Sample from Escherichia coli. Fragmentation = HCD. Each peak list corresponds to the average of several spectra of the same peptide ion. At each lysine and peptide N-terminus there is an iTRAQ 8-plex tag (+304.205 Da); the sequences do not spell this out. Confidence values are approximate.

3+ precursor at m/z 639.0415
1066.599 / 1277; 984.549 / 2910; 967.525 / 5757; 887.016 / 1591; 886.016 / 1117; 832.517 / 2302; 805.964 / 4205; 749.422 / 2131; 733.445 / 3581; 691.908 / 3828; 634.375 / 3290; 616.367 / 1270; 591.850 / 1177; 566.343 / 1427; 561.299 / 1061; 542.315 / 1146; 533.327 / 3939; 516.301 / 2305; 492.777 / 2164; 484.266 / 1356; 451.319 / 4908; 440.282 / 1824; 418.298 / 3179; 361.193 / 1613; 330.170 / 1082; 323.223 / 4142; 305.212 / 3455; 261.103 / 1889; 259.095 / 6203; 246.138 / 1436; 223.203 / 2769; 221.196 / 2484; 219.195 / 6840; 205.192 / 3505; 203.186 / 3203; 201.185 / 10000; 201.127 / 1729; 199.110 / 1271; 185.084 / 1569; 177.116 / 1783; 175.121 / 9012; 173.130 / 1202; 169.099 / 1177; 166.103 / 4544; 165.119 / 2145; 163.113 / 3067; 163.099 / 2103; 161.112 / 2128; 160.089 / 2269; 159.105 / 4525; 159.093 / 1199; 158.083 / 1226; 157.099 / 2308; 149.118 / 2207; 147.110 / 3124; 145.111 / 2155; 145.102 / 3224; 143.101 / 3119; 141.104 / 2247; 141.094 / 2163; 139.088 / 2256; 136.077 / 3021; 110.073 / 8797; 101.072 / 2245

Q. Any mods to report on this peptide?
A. Modifications to report: none.

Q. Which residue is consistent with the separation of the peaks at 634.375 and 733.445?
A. It works out to 99.070, which fits valine (V) (residue mass 99.068).

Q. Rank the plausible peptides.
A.
1. LDTVVVPTNRPMIR - 99%

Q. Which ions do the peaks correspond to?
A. y1 (175.121) | y4 (516.301) | y8 (984.549) | y8++ (492.777) | y9++ (542.315) | y10++ (591.850) | y12++ (691.908) | y13++ (749.422) | b1 (418.298) | b2 (533.327) | b3 (634.375) | b4 (733.445) | b5 (832.517) | y8-NH3 (967.525) | y8-NH3++ (484.266) | y9-NH3 (1066.599) | b3-H2O (616.367) | b12-NH3++ (805.964) | tag ion (305.212)